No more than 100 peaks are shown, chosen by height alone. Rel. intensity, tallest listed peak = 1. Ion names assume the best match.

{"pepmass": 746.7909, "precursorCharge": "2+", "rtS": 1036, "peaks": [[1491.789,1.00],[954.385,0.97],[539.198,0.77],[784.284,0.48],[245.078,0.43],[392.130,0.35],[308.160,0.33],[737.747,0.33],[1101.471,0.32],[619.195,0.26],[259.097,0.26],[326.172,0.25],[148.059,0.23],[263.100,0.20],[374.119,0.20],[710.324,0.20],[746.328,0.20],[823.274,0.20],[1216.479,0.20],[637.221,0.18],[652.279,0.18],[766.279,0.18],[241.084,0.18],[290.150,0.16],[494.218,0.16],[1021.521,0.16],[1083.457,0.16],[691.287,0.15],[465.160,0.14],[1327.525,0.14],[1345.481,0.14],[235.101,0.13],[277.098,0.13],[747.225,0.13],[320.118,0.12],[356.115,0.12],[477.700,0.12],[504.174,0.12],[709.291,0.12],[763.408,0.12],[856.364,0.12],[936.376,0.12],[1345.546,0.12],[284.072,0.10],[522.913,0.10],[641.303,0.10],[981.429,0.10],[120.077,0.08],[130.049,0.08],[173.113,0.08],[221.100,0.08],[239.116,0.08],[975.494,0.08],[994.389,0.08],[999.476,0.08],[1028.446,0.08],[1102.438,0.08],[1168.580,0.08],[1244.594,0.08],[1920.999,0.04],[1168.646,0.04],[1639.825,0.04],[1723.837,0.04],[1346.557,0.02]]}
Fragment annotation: 148.059 -> y1; 277.098 -> y2; 392.130 -> y3; 539.198 -> y4; 652.279 -> y5; 709.291 -> y6; 856.364 -> y7; 245.078 -> b2; 465.160 -> b4; 637.221 -> b6; 784.284 -> b7; 954.385 -> b9; 1101.471 -> b10; 1216.479 -> b11; 1345.546 -> b12; 130.049 -> y1-H2O; 259.097 -> y2-H2O; 374.119 -> y3-H2O; 691.287 -> y6-H2O; 504.174 -> b5-H2O; 619.195 -> b6-H2O; 766.279 -> b7-H2O; 823.274 -> b8-H2O; 936.376 -> b9-H2O; 1083.457 -> b10-H2O; 1327.525 -> b12-H2O; 263.100 -> DF internal; 1346.557 -> b12+i
Proposed sequence: EDYGGDFGLFDEE
How sure: 99%
Chemical formula: C66H85N13O27
Calculated mass: 1491.5678 Da
Matched intensity: 56%
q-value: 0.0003
Specificity: one end was not made by the enzyme

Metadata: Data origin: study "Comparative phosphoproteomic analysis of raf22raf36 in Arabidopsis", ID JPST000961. The biological material was derived from Arabidopsis thaliana. The protease used was trypsin. The mass spectrometer was TripleTOF 5600.